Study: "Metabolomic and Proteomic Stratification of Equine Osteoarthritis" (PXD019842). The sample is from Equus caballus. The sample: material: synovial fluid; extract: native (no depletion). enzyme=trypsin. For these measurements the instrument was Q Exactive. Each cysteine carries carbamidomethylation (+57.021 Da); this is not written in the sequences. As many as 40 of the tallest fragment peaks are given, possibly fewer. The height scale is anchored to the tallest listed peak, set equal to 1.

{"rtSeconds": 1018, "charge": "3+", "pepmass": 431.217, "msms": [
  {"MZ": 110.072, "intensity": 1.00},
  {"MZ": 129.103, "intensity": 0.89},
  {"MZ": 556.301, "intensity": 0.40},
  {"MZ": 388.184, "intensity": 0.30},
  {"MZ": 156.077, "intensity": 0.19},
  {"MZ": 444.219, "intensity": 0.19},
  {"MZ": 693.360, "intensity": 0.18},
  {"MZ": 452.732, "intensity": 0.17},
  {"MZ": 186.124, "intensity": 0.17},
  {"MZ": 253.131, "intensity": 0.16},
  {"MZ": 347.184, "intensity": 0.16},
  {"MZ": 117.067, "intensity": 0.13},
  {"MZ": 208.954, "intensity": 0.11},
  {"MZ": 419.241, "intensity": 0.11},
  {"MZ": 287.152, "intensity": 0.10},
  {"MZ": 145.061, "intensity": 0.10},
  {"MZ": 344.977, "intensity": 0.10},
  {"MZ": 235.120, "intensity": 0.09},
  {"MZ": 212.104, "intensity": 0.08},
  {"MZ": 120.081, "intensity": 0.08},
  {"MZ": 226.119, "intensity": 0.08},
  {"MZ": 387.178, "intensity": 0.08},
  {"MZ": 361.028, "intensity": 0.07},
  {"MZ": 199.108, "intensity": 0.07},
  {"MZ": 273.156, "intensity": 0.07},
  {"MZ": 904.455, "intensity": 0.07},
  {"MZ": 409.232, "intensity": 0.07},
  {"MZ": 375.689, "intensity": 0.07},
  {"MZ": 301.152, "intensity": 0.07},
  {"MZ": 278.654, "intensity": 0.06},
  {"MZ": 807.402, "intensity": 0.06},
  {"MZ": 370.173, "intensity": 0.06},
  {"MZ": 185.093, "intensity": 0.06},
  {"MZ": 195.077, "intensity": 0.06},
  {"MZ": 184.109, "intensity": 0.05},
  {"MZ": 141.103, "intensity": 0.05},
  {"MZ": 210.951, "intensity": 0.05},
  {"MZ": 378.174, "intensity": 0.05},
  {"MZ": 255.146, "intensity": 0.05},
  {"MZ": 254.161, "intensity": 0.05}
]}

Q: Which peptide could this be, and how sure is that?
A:
1) SGKDPNHFRPH (prob. 0.99)

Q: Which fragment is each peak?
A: y1 156.077 | y2 253.131 | y3 409.232 | y4 556.301 | y4²⁺ 278.654 | y5 693.360 | y5²⁺ 347.184 | y6 807.402 | y7 904.455 | y7²⁺ 452.732 | b2 145.061 | b3 273.156 | b4 388.184 | y2-H2O 235.120 | y7-NH3²⁺ 444.219 | b3-H2O 255.146 | b4-H2O 370.173 | a2 117.067 | int(PN-CO) 184.109 | int(GK) 186.124 | int(PN) 212.104 | int(RP) 254.161 | int(GKD) 301.152 | Imm-H 110.072 | Imm-F 120.081

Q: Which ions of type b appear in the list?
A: b2, b3 and b4.

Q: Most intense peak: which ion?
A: m/z 110.072 is due to Imm-H, that is, the immonium ion of histidine.